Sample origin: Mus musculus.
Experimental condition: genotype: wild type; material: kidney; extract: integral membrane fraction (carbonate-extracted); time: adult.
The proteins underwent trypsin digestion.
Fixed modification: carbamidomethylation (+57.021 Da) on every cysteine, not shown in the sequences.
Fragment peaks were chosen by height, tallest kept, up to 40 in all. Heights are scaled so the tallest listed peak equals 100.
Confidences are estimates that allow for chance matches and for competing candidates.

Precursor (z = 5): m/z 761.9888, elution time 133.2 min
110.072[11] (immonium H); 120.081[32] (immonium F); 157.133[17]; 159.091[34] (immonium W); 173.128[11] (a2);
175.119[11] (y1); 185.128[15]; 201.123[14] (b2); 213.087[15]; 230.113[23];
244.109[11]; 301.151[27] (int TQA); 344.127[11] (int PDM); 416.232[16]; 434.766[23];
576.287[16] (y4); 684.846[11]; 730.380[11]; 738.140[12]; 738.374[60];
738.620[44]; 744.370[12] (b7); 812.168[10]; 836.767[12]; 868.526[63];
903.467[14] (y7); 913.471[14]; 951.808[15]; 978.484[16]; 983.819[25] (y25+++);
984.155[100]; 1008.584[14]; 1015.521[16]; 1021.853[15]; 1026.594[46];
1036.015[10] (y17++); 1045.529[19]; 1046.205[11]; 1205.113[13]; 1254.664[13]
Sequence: ISGWTQALPDMVVSHLFGKEEIHNNVEVVHTYR
Est. probability: 60%
Alternatives: none in contention
Precursor neutral mass: 3804.908 Da